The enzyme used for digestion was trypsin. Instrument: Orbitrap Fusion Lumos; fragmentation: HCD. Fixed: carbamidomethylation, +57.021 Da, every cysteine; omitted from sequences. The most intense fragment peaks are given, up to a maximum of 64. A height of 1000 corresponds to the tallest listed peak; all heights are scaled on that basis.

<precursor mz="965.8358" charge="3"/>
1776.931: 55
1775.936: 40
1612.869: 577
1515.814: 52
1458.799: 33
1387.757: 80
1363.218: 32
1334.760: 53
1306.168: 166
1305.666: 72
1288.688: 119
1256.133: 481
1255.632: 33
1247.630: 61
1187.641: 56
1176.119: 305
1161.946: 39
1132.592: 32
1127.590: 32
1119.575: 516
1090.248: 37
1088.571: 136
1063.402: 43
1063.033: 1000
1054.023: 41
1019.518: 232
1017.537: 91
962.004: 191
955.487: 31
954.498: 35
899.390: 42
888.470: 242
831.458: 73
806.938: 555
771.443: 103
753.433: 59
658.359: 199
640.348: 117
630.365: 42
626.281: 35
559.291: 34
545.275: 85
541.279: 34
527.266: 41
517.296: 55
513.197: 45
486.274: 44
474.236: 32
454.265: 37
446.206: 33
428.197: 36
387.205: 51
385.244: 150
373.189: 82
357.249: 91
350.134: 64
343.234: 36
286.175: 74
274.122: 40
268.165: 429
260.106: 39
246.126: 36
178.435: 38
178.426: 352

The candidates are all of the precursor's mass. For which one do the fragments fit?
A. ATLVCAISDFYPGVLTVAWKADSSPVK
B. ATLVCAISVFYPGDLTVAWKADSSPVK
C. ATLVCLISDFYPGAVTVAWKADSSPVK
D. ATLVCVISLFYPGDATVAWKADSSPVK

Pick C, ATLVCLISDFYPGAVTVAWKADSSPVK. Ion matches (b and y): 14 for A, 14 for B, 27 for C and 14 for D.

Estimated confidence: almost certain, 99%
Explained peaks: CL-CO internal at 246.126, VC internal at 260.106, b3-H2O at 268.165, CL internal at 274.122, b3 at 286.175, y3 at 343.234, SDF internal at 350.134, a4 at 357.249, LVC internal at 373.189, b4 at 385.244, CLI internal at 387.205, TLVC internal at 474.236, LVCL internal at 486.274, SDFY internal at 513.197, y5 at 517.296, b5-H2O at 527.266, b5 at 545.275, a6 at 630.365, b6-H2O at 640.348, b6 at 658.359, b7-H2O at 753.433, b7 at 771.443, y16 2+ at 806.938, y8 at 831.458, y17 2+ at 888.470, b9-H2O at 955.487, y18 2+ at 962.004, y9 at 1017.537, y19 2+ at 1019.518, y20-H2O 2+ at 1054.023, y20 2+ at 1063.033, y10 at 1088.571, y21 2+ at 1119.575, b21 2+ at 1132.592, y22 2+ at 1176.119, y11 at 1187.641, y23-NH3 2+ at 1247.630, y23 2+ at 1256.133, y12 at 1288.688, y24 2+ at 1305.666, y24 2+ isotope at 1306.168, y13 at 1387.757, y14 at 1458.799, y15 at 1515.814, y16 at 1612.869, y17 at 1775.936, y17 isotope at 1776.931